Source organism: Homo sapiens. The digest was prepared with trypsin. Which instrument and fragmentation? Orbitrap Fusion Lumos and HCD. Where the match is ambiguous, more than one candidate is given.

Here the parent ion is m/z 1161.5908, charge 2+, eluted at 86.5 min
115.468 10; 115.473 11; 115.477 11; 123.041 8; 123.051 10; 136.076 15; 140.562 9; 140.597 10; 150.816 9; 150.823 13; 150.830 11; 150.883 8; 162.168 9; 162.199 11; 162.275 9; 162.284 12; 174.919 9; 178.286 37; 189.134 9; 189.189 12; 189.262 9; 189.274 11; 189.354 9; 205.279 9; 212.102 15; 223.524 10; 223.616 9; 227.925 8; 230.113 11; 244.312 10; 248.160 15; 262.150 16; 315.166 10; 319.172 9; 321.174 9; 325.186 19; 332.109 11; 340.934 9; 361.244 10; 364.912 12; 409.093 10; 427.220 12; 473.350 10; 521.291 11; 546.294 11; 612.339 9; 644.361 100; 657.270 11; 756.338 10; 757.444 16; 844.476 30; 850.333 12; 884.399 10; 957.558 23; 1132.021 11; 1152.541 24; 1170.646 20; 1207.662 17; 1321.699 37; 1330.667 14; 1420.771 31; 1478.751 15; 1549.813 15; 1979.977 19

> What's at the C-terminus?
K (lysine).

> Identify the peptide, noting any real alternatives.
QTITDDVEVNSYLSLPADLTK [near certain]

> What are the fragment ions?
248.160 is y2 | 361.244 is y3 | 644.361 is y6 | 757.444 is y7 | 844.476 is y8 | 957.558 is y9 | 1207.662 is y11 | 1321.699 is y12 | 1420.771 is y13 | 1549.813 is y14 | 1979.977 is y18 | 230.113 is b2 | 212.102 is b2-H2O | 325.186 is b3-H2O | 427.220 is b4-NH3 | 657.270 is b6-NH3 | 756.338 is b7-NH3 | 884.399 is b8-H2O | 332.109 is int TDD | 136.076 is immonium Y

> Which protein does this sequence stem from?
Rap guanine nucleotide exchange factor 6 (RAPGEF6, Q8TEU7), residues 152 to 172.

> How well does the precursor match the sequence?
The deviation from the calculated m/z of 1161.5892 is +1.4 ppm.

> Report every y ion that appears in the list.
y2, y3, y6, y7, y8, y9, y11, y12, y13, y14 and y18.

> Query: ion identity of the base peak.
You are looking at y6 at m/z 644.361, which corresponds to the last 6 residues (PADLTK), charge 1+.